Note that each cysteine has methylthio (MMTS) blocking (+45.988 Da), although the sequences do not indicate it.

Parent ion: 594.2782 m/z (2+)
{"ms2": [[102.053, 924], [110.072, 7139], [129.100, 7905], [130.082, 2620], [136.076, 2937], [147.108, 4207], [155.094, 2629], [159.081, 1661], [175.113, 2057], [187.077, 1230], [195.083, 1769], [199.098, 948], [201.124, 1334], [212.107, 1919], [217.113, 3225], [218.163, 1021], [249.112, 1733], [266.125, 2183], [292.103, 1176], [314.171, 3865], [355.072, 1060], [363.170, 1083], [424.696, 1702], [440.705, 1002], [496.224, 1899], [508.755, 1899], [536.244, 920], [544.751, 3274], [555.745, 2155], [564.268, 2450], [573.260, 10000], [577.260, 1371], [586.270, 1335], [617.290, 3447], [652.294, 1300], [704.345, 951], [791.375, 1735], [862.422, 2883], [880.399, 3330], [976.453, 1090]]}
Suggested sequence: NPNASEEDIAK
Conf.: high, 90%
Modifications: none; Theoretical neutral mass: 1186.5466 Da; Backbone bonds with an ion: 4 of 10; Observed mass: 1186.542 Da; Residues whose order the peaks leave open: N1-P2, E6-K11
Annotated peaks: 862.422 = y8; 212.107 = b2; 791.375 = y7; 201.124 = y2-NH3; 976.453 = y9; 704.345 = y6; 102.053 = imm. E

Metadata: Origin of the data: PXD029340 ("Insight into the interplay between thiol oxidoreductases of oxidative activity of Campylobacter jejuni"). Organism: Campylobacter jejuni subsp. jejuni 81116. Periplasmic extracts (TSE osmotic shock), TCA precipitation, TCEP reduction, MMTS blocking, trypsin digestion, Oasis SPE; nanoAcquity UPLC BEH C18 (160 min ACN gradient) coupled to Q Exactive; pooled samples also measured in three m/z ranges. The sample: strain: 81116; genome: CP000814; material: cells; extract: periplasmic proteins (osmotic shock, TCA precipitation); medium: BHI with 5% fetal bovine serum; time: 16-18 h; setting: microaerobic, 37 °C. The sample was digested using trypsin. Instrument used: Q Exactive.